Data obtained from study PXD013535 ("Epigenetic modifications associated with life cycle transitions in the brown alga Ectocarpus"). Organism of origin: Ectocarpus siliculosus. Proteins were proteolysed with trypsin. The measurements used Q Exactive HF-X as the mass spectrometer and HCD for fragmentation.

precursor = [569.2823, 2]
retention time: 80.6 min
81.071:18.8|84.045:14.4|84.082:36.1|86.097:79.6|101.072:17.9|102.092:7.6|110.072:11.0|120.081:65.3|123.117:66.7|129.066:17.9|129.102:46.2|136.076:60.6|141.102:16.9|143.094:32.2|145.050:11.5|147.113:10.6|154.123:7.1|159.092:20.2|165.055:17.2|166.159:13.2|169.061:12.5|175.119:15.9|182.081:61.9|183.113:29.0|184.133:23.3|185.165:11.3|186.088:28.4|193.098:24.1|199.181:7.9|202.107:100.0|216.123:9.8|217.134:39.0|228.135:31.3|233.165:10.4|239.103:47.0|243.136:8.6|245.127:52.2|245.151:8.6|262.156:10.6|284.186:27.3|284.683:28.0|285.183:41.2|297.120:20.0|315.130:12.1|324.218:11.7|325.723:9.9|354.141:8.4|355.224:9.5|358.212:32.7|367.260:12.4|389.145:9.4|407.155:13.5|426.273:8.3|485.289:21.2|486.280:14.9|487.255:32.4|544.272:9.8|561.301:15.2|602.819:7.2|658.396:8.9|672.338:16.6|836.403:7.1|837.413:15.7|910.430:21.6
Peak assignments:
182.081 y1
239.103 y2
910.430 y8
129.066 b2
228.135 b3
407.155 y4-NH3
101.072 a2
297.120 internal EGQ-H2O
315.130 internal EGQ
358.212 internal PFL
487.255 internal PFLE
672.338 internal PFLEGQ
84.045 imm(E-H2O)
86.097 imm(L/I)
120.081 imm(F)
136.076 imm(Y)
Likeliest peptide: GAVPFLEGQGY
Assignment confidence: high
Modifications: none
Mass error: -0.2 ppm
Share of listed intensity explained: 36%
Bond coverage: 4 of 10
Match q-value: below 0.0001
Observed mass: 1136.550 Da